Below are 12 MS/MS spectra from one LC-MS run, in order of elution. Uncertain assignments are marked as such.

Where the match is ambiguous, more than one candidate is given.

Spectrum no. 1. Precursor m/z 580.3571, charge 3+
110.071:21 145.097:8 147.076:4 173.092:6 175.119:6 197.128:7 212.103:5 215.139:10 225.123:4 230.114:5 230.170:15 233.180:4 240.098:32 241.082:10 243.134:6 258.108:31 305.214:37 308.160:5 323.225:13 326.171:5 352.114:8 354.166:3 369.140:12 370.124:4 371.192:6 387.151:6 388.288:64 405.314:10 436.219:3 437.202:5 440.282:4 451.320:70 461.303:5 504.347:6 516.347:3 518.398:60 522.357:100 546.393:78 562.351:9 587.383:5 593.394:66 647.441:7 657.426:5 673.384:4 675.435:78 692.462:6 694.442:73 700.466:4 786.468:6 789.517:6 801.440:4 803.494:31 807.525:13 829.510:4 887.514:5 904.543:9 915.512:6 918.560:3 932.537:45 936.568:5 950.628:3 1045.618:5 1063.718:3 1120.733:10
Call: K[+304.2071]IEQELTAAK[+304.2071] (prob. 90%); or [+304.2071]-KIEQELTAAK[+304.2071] (prob. 10%)
Modifications: a TMTpro tag on K1 and a TMTpro tag on K10
Explained intensity: 78%
What each peak is (first sequence): internal TA-28 145.097, internal TA 173.092, internal LT-18 197.128, internal LT 215.139, internal IE-18 225.123, internal EQ-28 230.114, internal EQ-18 240.098, internal IE 243.134, internal EQ 258.108, cleaved tag 305.214, internal EQE-18 369.140, internal IEQ 371.192, internal EQE 387.151, a1 405.314, y1 451.320, y2-18 504.347, a2 518.398, y2 522.357, b2 546.393, y3 593.394, a3 647.441, b3-18 657.426, b3 675.435, y4 694.442, b4-17 786.468, y5-18 789.517, b4 803.494, y5 807.525, a5 904.543, b5-17 915.512, y6-18 918.560, b5 932.537, y6 936.568, b6 1045.618

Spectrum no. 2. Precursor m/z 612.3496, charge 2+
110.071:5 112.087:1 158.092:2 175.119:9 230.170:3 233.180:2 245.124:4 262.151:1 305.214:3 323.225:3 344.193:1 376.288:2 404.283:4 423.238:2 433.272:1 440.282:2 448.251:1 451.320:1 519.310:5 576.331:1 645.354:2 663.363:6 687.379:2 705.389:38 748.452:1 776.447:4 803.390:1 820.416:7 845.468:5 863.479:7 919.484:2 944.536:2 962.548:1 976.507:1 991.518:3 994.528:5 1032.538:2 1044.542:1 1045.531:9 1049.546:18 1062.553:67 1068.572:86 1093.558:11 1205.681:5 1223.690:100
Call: [+304.2071]-VN[+0.9840]GSLSVSR (prob. 99%)
Modifications: a TMTpro tag on the N-terminus and deamidation on N2
Explained intensity: 48%
What each peak is: imm. R-17 112.087, y1-17 158.092, y1 175.119, y2-17 245.124, y2 262.151, cleaved tag 305.214, y3-17 344.193, a1 376.288, b1 404.283, y4 448.251, b2 519.310, b3 576.331, b4-18 645.354, b4 663.363, y7-18 687.379, y7 705.389, a5 748.452, b5 776.447, y8-17 803.390, y8 820.416, b6-18 845.468, b6 863.479, b7-18 944.536, b7 962.548, precursor 1223.690

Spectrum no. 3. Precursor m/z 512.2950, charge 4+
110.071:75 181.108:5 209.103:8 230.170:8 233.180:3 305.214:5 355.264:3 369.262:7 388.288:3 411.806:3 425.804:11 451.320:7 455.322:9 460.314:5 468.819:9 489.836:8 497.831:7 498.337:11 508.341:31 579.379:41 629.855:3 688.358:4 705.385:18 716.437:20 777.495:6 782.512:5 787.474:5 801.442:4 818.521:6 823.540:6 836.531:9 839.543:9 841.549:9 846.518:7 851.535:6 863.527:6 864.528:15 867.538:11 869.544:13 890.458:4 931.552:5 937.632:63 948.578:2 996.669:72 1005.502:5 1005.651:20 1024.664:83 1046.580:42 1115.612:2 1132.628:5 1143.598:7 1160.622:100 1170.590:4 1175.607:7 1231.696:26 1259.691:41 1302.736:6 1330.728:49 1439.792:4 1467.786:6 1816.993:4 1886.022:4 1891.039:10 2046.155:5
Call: [+304.2071]-REDLLN[+0.9840]NVAHAGK[+304.2071] (prob. 95%)
Modifications: a TMTpro tag on the N-terminus, deamidation on N6 and a TMTpro tag on K13
Explained intensity: 52%
What each peak is: imm. H 110.071, internal AH-28 181.108, internal AH 209.103, cleaved tag 305.214, y1 451.320, y2 508.341, y3 579.379, b3-17 688.358, b3 705.385, y4 716.437, y5 787.474, b4-17 801.442, b5 931.552, b6 1046.580, y8 1115.612, a7 1132.628, b7-17 1143.598, b7 1160.622, a8 1231.696, b8 1259.691, a9 1302.736, b9 1330.728, y11-17 1439.792, b10 1467.786, precursor 2046.155

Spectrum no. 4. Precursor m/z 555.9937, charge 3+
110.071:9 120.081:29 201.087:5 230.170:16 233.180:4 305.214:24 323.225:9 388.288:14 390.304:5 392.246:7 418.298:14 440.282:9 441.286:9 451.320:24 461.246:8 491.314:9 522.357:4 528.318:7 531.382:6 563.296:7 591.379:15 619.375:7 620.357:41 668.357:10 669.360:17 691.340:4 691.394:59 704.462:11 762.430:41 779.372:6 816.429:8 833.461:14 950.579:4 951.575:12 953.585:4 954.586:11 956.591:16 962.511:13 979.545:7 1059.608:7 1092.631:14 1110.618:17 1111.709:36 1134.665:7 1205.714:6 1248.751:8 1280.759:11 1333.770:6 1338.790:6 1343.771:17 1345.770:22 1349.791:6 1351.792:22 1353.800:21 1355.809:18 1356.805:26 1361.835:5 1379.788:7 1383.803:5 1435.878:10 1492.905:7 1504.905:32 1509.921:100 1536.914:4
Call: [+304.2071]-SVEAAAELS[-18.0106]AK[+304.2071] (prob. 90%)
Modifications: a TMTpro tag on the N-terminus, dehydration on S9 and a TMTpro tag on K11
Explained intensity: 28%
What each peak is: cleaved tag 305.214, b1 392.246, y1 451.320, b2 491.314, y2 522.357, y3 591.379, b3 620.357, b4 691.394, y4 704.462, b5 762.430, b6 833.461, b7 962.511

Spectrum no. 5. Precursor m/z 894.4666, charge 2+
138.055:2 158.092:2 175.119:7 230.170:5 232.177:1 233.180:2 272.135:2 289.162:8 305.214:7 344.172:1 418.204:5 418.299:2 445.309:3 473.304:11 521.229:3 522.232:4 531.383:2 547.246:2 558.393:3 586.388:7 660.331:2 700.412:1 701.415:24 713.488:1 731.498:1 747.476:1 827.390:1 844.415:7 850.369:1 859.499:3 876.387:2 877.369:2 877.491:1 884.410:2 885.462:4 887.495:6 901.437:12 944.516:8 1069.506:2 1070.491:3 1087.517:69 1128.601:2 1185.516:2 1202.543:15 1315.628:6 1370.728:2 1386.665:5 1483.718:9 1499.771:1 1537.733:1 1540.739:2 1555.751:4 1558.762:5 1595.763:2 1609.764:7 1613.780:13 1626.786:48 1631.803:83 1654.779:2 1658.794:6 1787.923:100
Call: [+304.2071]-PAIDWGPSLEENR (prob. 99%)
Modifications: a TMTpro tag on the N-terminus
Explained intensity: 60%
What each peak is: y1-17 158.092, y1 175.119, y2-17 272.135, y2 289.162, cleaved tag 305.214, y3 418.204, a2 445.309, b2 473.304, y4 547.246, a3 558.393, b3 586.388, y5 660.331, b4 701.415, y7-17 827.390, y7 844.415, a5 859.499, y8-17 884.410, precursor-18^2 885.462, b5 887.495, y8 901.437, b6 944.516, y9-18 1069.506, y9-17 1070.491, y9 1087.517, b8 1128.601, y10-17 1185.516, y10 1202.543, y11 1315.628, b10 1370.728, y12 1386.665, b11 1499.771, precursor 1787.923

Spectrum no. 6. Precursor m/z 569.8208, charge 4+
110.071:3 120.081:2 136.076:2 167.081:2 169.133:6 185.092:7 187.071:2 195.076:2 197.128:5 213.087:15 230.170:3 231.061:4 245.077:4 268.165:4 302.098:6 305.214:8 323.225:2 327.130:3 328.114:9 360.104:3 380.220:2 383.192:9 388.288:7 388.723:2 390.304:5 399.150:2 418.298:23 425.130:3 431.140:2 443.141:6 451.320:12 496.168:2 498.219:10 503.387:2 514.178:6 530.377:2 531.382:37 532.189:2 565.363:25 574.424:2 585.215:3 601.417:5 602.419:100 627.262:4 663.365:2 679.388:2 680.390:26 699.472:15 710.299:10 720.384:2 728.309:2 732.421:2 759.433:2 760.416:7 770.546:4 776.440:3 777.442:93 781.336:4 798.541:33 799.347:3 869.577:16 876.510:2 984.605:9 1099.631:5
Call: [+304.2071]-LIAPVADDETAVPN[+0.9840]NK[+304.2071] (prob. 95%)
Modifications: a TMTpro tag on the N-terminus, deamidation on N14 and a TMTpro tag on K16
Explained intensity: 85%
What each peak is: internal PV-28 169.133, internal PN[+0.9840]-28 185.092, internal AD 187.071, internal PV 197.128, internal PN[+0.9840] 213.087, internal DD 231.061, internal DE 245.077, internal APV 268.165, internal ADD 302.098, cleaved tag 305.214, internal PN[+0.9840]N 327.130, internal DDE 360.104, internal PVAD 383.192, a1 390.304, b1 418.298, internal ADDE 431.140, y1 451.320, internal PVADD 498.219, a2 503.387, b2 531.382, y2 565.363, a3 574.424, b3 602.419, internal PVADDE 627.262, y3-17 663.365, y3 680.390, b4 699.472, y4-18 759.433, y4-17 760.416, a5 770.546, y4 777.442, b5 798.541, b6 869.577, y5 876.510, b7 984.605, b8 1099.631

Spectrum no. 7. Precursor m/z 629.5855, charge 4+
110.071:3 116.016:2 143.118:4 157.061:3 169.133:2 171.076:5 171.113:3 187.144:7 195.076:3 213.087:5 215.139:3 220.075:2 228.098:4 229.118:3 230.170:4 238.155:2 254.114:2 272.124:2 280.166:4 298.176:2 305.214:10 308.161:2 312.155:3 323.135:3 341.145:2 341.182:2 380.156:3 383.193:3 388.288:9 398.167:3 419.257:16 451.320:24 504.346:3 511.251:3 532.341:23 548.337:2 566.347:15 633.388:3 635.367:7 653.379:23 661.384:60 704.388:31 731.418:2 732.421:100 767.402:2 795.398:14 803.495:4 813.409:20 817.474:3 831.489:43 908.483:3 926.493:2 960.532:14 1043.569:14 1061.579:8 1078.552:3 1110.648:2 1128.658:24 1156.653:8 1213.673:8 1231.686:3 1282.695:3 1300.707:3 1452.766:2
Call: no peptide assigned

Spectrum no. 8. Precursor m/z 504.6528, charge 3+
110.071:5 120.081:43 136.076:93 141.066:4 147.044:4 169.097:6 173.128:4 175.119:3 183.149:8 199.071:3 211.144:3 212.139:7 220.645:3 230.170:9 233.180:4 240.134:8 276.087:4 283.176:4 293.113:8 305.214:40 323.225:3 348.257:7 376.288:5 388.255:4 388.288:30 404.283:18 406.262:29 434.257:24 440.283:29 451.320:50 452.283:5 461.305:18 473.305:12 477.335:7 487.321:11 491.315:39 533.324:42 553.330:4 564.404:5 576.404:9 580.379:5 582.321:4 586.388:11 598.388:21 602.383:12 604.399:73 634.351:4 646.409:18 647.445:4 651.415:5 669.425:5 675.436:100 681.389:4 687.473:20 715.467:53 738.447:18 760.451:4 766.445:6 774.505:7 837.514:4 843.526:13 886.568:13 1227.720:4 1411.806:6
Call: [+304.2071]-VSLAVS[-18.0106]AFK[+304.2071] (prob. 90%)
Modifications: a TMTpro tag on the N-terminus, dehydration on S6 and a TMTpro tag on K9
Explained intensity: 48%
What each peak is: imm. F 120.081, internal S[-18.0106]A 141.066, internal VS[-18.0106] 169.097, internal AVS[-18.0106] 240.134, cleaved tag 305.214, a1 376.288, b1 404.283, y1 451.320, b2-18 473.305, b2 491.315, a3 576.404, y2-18 580.379, b3-18 586.388, y2 598.388, b3 604.399, a4 647.445, y3-18 651.415, y3 669.425, b4 675.436, y4 738.447, b5 774.505, y5 837.514, b6 843.526

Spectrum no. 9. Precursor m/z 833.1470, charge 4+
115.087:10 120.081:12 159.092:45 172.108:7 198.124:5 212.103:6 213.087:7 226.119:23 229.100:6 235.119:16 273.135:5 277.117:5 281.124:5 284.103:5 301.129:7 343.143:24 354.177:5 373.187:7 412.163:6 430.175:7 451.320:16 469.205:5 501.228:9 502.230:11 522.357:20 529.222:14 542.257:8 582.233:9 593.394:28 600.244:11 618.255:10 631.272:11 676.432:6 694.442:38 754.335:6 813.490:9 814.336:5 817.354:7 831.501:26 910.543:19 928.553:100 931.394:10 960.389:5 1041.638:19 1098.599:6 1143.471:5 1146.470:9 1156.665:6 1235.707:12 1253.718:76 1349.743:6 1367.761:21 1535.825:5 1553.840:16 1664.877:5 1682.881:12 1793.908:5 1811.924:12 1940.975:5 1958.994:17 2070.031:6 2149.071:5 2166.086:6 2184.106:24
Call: STSGPGMPMNWPQFEEWNPDLPHTAAK[+304.2071] (prob. 99%)
Modifications: a TMTpro tag on K27
Explained intensity: 90%
What each peak is: imm. F 120.081, imm. W 159.092, internal PQ-28 198.124, internal NP 212.103, internal PD 213.087, internal PQ 226.119, internal MP 229.100, internal PH 235.119, internal NW-28 273.135, internal FE 277.117, internal NW 301.129, internal PMN 343.143, internal PQF 373.187, internal EWN-18 412.163, internal EWN 430.175, y1 451.320, b6-18 469.205, internal PQFE 502.230, y2 522.357, internal PMNW 529.222, y3 593.394, b7-18 600.244, b7 618.255, internal PQFEE 631.272, y4-18 676.432, y4 694.442, internal PMNWPQ 754.335, y5-18 813.490, internal PQFEEW 817.354, y5 831.501, y6-18 910.543, y6 928.553, b10 960.389, y7 1041.638, b11 1146.470, y8 1156.665, y9-18 1235.707, y9 1253.718, y10-18 1349.743, y10 1367.761, y11-18 1535.825, y11 1553.840, y12-18 1664.877, y12 1682.881, y13-18 1793.908, y13 1811.924, y14-18 1940.975, y14 1958.994, y15-17 2070.031, y16-18 2166.086, y16 2184.106

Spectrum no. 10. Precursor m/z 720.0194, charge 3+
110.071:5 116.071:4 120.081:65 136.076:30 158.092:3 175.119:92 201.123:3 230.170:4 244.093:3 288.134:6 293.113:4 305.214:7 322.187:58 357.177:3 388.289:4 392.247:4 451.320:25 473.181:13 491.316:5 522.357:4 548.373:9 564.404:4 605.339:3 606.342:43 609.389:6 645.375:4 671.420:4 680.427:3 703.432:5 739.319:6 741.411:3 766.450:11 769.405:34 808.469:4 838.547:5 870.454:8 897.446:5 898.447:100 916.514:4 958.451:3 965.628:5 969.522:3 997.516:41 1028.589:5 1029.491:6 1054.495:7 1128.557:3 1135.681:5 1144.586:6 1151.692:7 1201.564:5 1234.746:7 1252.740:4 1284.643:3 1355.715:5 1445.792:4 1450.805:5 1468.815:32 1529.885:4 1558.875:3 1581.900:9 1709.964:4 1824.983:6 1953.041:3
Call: [+304.2071]-SVDYEVFGTVQGVC[+47.9847]FR (prob. 90%)
Modifications: a TMTpro tag on the N-terminus and trioxidation on C14
Explained intensity: 67%
What each peak is: imm. F 120.081, imm. Y 136.076, y1-17 158.092, y1 175.119, internal TV 201.123, internal YE 293.113, cleaved tag 305.214, y2 322.187, b1 392.247, y3 473.181, b2 491.316, b3 606.342, a4 741.411, b4 769.405, a5 870.454, b5 898.447, a6 969.522, b6 997.516, b7 1144.586, b9-18 1284.643

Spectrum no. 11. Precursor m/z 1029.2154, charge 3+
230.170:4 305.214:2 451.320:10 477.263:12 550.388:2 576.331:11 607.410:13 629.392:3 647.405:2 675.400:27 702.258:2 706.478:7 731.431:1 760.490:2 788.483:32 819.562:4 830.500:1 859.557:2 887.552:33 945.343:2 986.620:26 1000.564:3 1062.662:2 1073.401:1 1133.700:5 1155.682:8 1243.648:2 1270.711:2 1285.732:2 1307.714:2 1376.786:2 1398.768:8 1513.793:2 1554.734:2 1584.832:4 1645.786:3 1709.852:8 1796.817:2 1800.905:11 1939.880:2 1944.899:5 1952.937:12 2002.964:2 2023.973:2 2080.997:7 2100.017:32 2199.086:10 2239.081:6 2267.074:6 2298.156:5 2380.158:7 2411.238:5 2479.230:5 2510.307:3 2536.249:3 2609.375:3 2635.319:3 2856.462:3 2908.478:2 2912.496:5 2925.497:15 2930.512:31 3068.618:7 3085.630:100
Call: [+304.2071]-GDVVLVVPSDSEADQDAGWLVGVK[+304.2071] + a sodium ion in place of a proton (+21.982 Da) (site open) (prob. 90%)
What each peak is: cleaved tag 305.214, y1 451.320, b2 477.263, y2 550.388, b3 576.331, y3 607.410, a4 647.405, b4 675.400, y4 706.478, a5 760.490, b5 788.483, y5 819.562, a6 859.557, b6 887.552, b7 986.620, y7 1062.662, y8 1133.700, b10 1285.732, y10 1376.786, y11 1513.793, y12 1584.832, b14 1709.852, y14 1800.905, b16 1952.937, y16 2002.964, b17 2023.973, b18 2080.997, y17 2100.017, y18 2199.086, a19 2239.081, b19 2267.074, y19 2298.156, b20 2380.158, y20 2411.238, b21 2479.230, y21 2510.307, b22 2536.249, y22 2609.375, b23 2635.319, precursor 3085.630

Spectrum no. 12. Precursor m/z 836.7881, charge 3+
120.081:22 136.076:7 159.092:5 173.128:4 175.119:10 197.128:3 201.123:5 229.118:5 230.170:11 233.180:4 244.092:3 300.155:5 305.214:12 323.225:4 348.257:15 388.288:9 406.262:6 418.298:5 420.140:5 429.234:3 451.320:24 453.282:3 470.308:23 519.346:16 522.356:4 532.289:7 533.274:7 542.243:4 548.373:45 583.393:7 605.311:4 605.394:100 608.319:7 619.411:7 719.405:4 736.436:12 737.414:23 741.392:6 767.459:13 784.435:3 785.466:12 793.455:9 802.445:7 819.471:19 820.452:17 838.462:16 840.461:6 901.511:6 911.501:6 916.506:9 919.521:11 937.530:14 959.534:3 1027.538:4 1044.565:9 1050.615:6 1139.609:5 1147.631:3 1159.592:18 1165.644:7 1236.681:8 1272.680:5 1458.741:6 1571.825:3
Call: [+304.2071]-TLW[+31.9898]TVLDAIDQMW[+15.9949]LPVVR (prob. 85%)
Modifications: a TMTpro tag on the N-terminus, dioxidation on W3 and oxidation on W13
Explained intensity: 39%
What each peak is: imm. W 159.092, y1 175.119, internal LDA 300.155, cleaved tag 305.214, b1 406.262, internal TVLD 429.234, y4-17 453.282, y4 470.308, b2 519.346, y5 583.393, b3-18 719.405, b3 737.414, y6 785.466, b4-18 820.452, b4 838.462, y7 916.506, b5-18 919.521, b5 937.530, y8-17 1027.538, y8 1044.565, b6 1050.615, b7-18 1147.631, y9 1159.592, b7 1165.644, b8 1236.681, y10 1272.680, y12 1458.741, y13 1571.825

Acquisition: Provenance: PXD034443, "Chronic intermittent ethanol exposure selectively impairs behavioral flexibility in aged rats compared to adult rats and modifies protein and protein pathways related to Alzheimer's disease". The sample is from Rattus norvegicus. Experimental condition: material: hippocampus; time: young adult (8 weeks old at start); tmt mix: ethanol gavage and water gavage rats; fraction: 22. Digestion of the proteins employed trypsin. Run on Q Exactive HF.